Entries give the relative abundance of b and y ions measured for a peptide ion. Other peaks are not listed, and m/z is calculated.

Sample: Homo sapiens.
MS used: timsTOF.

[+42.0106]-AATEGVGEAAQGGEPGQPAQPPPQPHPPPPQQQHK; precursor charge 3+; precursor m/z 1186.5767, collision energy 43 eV
412.2303 80 y3
472.2038 79 b5
757.3363 69 b8
855.4471 62 y15++
899.4105 29 b10
1003.5214 100 y18++
1266.1306 68 y24++
1494.2290 82 y29++

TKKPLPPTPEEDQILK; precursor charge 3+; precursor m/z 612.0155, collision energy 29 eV
230.1499 48 b2
333.2209 69 b6++
381.7473 77 b7++
432.2711 60 b8++
486.2558 71 y8++
633.8325 58 y11++
665.4344 44 b6
802.9484 100 y14++
863.5349 31 b8
971.5044 23 y8

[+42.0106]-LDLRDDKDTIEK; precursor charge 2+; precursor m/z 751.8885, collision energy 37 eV
271.1288 57 b2
276.1554 80 y2
490.2871 65 y4
605.3141 37 y5
655.3409 30 b5
733.4091 44 y6
770.3679 28 b6
848.4360 100 y7
963.4630 54 y8
1013.4898 30 b8
1227.6216 23 b10
1356.6642 39 b11

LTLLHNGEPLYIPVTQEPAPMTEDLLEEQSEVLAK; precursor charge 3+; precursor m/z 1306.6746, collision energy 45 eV
331.2340 80 y3
559.3450 23 y5
646.3770 20 y6
682.8823 72 b12++
774.4356 40 y7
780.9429 49 b14++
878.4730 31 b8
895.4960 69 b16++
903.4782 41 y8
916.4533 57 y16++
960.0173 96 b17++
1000.4983 49 y18++
1032.5208 37 y9
1044.0623 56 b19++
1065.0195 43 y19++
1088.6099 27 b10
1145.6049 60 y10
1179.5726 73 y21++
1251.6732 90 b11
1258.6890 65 y11
1273.1539 36 b23++
1277.6333 88 y23++
1334.1753 100 y24++
1364.7573 25 b12
1387.2095 43 b25++
1415.7070 78 y25++
1443.7515 72 b26++
1461.8101 78 b13
1508.2728 46 b27++
1520.7754 43 y27++
1636.8234 43 b29++

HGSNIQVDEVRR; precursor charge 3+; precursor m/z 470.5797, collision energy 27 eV
396.1626 42 b4
451.2462 63 y7++
509.2467 20 b5
559.3311 49 y4
564.8096 52 y9++
608.3256 80 y10++
618.3100 33 b11++
636.8364 77 y11++
637.3052 100 b6
674.3580 32 y5
773.4265 23 y6
851.4006 30 b8
901.4850 22 y7

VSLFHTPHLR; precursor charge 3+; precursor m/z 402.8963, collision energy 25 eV
380.7143 58 y6++
425.2619 36 y3
454.2485 100 y7++
522.3147 61 y4
554.3065 70 y9++
623.3624 91 y5
1020.5738 28 y8

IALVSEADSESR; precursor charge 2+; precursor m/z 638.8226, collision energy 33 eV
298.2125 71 b3
391.1936 20 y3
397.2809 52 b4
478.2256 53 y4
484.3130 25 b5
593.2526 20 y5
613.3555 43 b6
664.2897 60 y6
684.3926 28 b7
793.3323 44 y7
799.4196 48 b8
880.3643 100 y8
979.4327 77 y9
1015.4942 32 b10
1092.5167 53 y10
1102.5262 21 b11
1163.5538 51 y11

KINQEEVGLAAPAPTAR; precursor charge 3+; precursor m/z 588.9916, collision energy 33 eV
222.6319 16 y4++
306.6768 9 y6++
356.2292 5 b3
371.6901 14 b6++
421.2243 12 b7++
444.2565 16 y4
449.7351 12 b8++
484.2878 4 b4
506.2771 21 b9++
515.2936 21 y5
541.7957 11 b10++
577.3142 8 b11++
612.3464 100 y6
613.3304 10 b5
683.3835 17 y7
742.3730 5 b6
754.4206 13 y8
841.4414 8 b7
867.5047 7 y9
898.4629 10 b8
924.5261 6 y10
1011.5469 12 b9
1082.5841 4 b10
1153.6212 8 b11

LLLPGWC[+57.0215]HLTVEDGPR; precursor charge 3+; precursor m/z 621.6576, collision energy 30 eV
227.1754 9 b2
329.1932 16 y3
340.2595 14 b3
444.2201 9 y4
573.2627 15 y5
592.2798 5 y10++
672.3311 10 y6
685.3195 15 y11++
713.8303 21 y12++
762.3566 100 y13++
773.3788 8 y7
818.8987 18 y14++
875.4407 9 y15++
886.4629 17 y8
1023.5218 10 y9
1183.5525 10 y10
1369.6317 7 y11

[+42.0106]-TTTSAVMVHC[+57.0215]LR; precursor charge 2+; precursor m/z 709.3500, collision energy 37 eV
245.1132 76 b2
288.2030 52 y2
346.1609 100 b3
433.1929 63 b4
448.2337 36 y3
504.2300 49 b5
585.2926 85 y4
603.2985 39 b6
684.3610 33 y5
734.3389 81 b7
815.4015 47 y6
833.4073 73 b8
914.4699 85 y7
985.5070 44 y8
1072.5391 64 y9
1173.5867 66 y10
1243.5809 34 b11

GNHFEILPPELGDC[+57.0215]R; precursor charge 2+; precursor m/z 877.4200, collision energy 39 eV
309.1306 89 b3
335.1496 98 y2
456.1990 91 b4
507.1980 73 y4
585.2416 49 b5
698.3256 100 b6
811.4097 46 b7
846.3774 37 y7
908.4625 58 b8
943.4302 98 y8
1134.5579 81 b10
1169.5983 63 y10

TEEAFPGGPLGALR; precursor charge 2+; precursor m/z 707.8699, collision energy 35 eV
231.0975 65 b2
360.1401 41 b3
431.1772 59 b4
578.2457 37 b5
626.3984 71 y6
732.3199 51 b7
740.4413 78 y8
837.4941 100 y9
984.5625 38 y10
1055.5996 32 y11
1184.6422 25 y12

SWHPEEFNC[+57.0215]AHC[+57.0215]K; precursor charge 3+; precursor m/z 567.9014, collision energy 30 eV
307.1435 12 y2
338.1387 44 y5++
395.1602 51 y6++
411.1775 30 b3
444.2024 67 y3
457.1956 58 b7++
468.6944 44 y7++
515.2395 31 y4
533.2157 75 y8++
637.2729 24 b5
646.2634 100 y10++
675.2701 22 y5
714.7928 56 y11++
766.3155 57 b6
789.3130 36 y6
913.3839 39 b7
936.3815 36 y7
1027.4269 22 b8
1065.4241 32 y8
1291.5194 25 y10

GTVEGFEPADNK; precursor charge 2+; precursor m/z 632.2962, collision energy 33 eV
261.1557 11 y2
376.1827 9 y3
387.1874 13 b4
444.2089 7 b5
447.2198 12 y4
544.2725 100 y5
591.2773 15 b6
673.3151 18 y6
720.3199 10 b7
820.3835 23 y7
877.4050 42 y8
888.4098 8 b9
1006.4476 55 y9
1105.5160 6 y10